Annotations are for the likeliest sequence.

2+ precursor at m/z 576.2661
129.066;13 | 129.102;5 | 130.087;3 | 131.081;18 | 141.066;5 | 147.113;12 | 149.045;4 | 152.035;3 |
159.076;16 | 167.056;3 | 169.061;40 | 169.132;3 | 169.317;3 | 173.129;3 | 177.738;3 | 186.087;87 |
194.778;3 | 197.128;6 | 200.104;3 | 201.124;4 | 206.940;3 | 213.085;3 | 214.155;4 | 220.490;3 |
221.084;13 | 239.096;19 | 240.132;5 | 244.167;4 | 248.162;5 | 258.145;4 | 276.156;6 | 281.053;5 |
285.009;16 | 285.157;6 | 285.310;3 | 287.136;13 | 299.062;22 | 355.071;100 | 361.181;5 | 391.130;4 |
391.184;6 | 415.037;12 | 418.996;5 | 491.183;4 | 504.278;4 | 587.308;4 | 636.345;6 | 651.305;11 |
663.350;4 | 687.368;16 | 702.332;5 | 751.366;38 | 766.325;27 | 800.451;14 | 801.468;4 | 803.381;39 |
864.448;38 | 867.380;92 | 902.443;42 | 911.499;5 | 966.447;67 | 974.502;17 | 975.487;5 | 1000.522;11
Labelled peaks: 129.102 = y1-18 | 130.087 = y1-17 | 147.113 = y1 | 169.061 = b2-17 | 186.087 = b2 | 258.145 = y2-18 | 276.156 = y2 | 285.157 = b3 | 391.184 = y3 | 491.183 = internal DM[Oxidation]LD | 587.308 = y5-64 | 651.305 = y5 | 702.332 = y6-64 | 766.325 = y6 | 803.381 = y7-64 | 867.380 = y7 | 902.443 = y8-64 | 966.447 = y8
First choice: GQVTDM[Oxidation]LDEK
Posterior probability: 0.99
Formula: C46H78N12O20S
Backbone bonds with an ion: 7 of 9
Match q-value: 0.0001
From protein: Tetraspanin (LOC113504478, A0A7E5WP87)
Protein positions: 112-121
Observed mass: 1150.518 Da

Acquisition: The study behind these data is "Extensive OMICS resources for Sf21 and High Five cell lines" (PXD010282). The study's record names Spodoptera frugiperda and Trichoplusia ni. The sample: strain: High Five; material: cells; extract: tryptic peptides, high pH reversed-phase prefractionated; method: MaxQuant Andromeda peak list, HCD FTMS. Protein cleavage by trypsin. Multiply charged fragments may be listed at their singly charged m/z, since the data were charge-deconvoluted.